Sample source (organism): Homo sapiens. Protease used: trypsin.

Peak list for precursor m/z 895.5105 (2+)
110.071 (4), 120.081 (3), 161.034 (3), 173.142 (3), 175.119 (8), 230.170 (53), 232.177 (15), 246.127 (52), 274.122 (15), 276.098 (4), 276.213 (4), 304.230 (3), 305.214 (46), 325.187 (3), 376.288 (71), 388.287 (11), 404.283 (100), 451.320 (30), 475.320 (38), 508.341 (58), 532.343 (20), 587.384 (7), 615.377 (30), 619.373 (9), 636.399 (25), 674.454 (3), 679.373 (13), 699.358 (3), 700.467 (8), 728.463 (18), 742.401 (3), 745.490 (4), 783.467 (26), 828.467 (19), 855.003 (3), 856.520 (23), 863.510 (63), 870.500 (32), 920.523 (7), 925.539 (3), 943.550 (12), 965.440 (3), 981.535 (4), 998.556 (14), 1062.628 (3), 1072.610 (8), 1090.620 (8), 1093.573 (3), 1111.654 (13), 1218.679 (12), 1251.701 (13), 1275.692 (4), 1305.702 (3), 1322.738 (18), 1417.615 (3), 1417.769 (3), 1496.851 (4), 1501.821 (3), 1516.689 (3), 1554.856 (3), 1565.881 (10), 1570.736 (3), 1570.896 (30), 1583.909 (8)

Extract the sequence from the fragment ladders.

Precursor m/z 895.5105 at 2+ works out to 1789.006 Da neutral mass.

The y series is read from the C-terminus and starts from water plus a proton (19.018):
y1 451.320: +432.302 = K(+304.21)
y2 508.341: +57.021 = G
y3 636.399: +128.058 = Q
y4 783.467: +147.068 = F
y5 870.500: +87.033 = S
y6 998.556: +128.056 = Q
Step from the final y ion to the whole peptide (MH+): 791.46 = a gap, left open

Start at 1.007 (a proton) and follow the b series from the N-terminus:
b1 404.283: +403.276 = V with the terminal +304.21
b2 475.320: +71.037 = A
b3 532.343: +57.023 = G
b4 679.373: +147.030 = M(+15.99)
b6 920.523: +241.150 = perhaps L/I + Q (order unknown)

Across the two ladders, b 679.373 to the complement of y 998.556: 113.09 = L/I

The matching peptide is [+304.2071]-VAGM[+15.9949]LQSFQGK[+304.2071]; 1789.005 Da is its calculated mass. Caveat: nothing in these steps tells L from I.

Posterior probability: 99%
What each peak is: {"404.283": "b1", "376.288": "a1", "863.510": "precursor-CH4SO²⁺", "508.341": "y2", "305.214": "tag ion", "475.320": "b2", "870.500": "y5", "451.320": "y1", "615.377": "b4-CH4SO", "783.467": "y4", "636.399": "y3", "856.520": "b6-CH4SO", "532.343": "b3", "728.463": "b5-CH4SO", "1322.738": "y10-CH4SO", "998.556": "y6", "679.373": "b4", "1251.701": "y9-CH4SO", "1218.679": "b9-CH4SO", "943.550": "b7-CH4SO", "619.373": "y3-NH3", "1090.620": "b8-CH4SO", "920.523": "b6", "981.535": "y6-NH3", "120.081": "imm(F)"}